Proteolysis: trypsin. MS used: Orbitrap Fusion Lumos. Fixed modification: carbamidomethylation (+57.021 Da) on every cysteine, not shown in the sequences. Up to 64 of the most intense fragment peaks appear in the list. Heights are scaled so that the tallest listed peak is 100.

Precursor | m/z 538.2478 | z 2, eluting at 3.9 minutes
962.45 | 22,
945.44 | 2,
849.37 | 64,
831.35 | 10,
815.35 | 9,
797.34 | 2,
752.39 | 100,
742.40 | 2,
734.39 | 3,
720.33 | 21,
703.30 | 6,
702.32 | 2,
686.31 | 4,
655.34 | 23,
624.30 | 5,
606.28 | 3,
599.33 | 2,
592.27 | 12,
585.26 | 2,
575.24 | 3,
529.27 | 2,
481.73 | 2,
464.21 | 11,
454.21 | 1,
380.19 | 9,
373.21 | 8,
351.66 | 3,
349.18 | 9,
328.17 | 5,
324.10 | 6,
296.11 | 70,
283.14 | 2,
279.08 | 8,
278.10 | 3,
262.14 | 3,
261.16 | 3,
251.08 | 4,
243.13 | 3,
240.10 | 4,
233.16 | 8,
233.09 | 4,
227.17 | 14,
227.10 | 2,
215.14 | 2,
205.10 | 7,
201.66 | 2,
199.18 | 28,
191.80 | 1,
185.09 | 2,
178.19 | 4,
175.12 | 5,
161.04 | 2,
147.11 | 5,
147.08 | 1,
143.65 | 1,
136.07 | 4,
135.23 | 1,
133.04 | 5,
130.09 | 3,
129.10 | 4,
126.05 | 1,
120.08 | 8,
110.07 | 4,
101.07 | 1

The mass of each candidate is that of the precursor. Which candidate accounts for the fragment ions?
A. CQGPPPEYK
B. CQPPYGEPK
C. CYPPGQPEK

(C)

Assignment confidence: 90%
Identified fragments: {"101.07": "immonium Q", "129.10": "y1-H2O", "130.09": "y1-NH3", "133.04": "a1", "136.07": "immonium Y", "147.11": "y1", "227.10": "internal PE", "283.14": "internal PGQ", "296.11": "a2", "324.10": "b2", "328.17": "y6++", "373.21": "y3", "380.19": "internal PPGQ", "655.34": "y6", "734.39": "y7-H2O", "752.39": "y7"}